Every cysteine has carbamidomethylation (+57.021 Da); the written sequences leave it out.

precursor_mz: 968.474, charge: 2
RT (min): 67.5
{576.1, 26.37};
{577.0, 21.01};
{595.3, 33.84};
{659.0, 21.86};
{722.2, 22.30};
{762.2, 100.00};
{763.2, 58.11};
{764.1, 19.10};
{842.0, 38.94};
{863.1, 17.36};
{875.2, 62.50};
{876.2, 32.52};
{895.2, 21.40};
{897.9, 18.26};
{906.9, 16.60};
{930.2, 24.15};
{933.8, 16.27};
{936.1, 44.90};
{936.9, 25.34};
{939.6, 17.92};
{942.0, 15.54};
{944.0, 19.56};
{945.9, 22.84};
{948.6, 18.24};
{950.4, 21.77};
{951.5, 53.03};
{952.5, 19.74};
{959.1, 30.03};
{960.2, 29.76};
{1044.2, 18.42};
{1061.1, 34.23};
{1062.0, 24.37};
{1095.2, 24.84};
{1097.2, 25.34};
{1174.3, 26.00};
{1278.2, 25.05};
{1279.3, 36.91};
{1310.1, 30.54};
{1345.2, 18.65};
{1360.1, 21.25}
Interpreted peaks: 576.1 -> y5; 659.0 -> b6; 762.2 -> y7; 763.2 -> y7 isotope; 875.2 -> y8 or b8; 944.0 -> b9-H2O; 959.1 -> precursor-H2O^2; 1061.1 -> y10 or b10; 1174.3 -> b11
Top hit: MLDADITDSVIGEGCVIK
Confidence in the match: 90%
Modifications: only the fixed ones
Formula: C81H138N20O30S2
Calculated mass: 1934.9329 Da
Intensity explained: 33%

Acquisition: Enzyme used for proteolysis: trypsin. Spectra were acquired by CID fragmentation. Fragment masses are of low resolution, good to about 0.5 m/z.